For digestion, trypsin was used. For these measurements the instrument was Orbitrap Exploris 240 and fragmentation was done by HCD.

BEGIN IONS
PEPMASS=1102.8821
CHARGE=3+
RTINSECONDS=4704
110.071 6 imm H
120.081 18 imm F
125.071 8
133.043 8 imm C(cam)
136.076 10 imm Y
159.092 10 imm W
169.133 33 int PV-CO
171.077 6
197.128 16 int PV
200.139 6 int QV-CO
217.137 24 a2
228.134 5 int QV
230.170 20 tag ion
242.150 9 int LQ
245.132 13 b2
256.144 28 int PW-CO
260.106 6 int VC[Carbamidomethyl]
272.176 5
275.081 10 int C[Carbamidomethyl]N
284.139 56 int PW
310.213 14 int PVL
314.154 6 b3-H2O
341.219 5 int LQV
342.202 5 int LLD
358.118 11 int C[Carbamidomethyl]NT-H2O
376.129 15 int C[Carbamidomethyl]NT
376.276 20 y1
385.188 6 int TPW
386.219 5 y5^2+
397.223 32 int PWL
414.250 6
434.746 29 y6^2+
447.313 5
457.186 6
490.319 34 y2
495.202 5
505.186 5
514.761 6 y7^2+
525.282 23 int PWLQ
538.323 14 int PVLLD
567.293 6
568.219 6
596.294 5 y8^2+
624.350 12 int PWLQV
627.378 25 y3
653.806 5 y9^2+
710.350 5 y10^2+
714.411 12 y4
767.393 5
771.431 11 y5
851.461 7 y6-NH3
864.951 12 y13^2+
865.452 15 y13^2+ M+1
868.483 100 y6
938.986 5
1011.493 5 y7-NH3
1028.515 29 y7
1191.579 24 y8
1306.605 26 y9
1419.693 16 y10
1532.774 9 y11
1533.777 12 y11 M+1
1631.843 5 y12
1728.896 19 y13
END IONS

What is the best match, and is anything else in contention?
* IMSTPWLQVC[Carbamidomethyl]NTFPVLLDYC[Carbamidomethyl]PGSHNK[TMT6plex] (high)

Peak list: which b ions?
b2.

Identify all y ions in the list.
y1, y2, y3, y4, y5, y6, y7, y8, y9, y10, y11, y12 and y13.

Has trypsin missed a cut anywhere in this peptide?
Zero missed sites.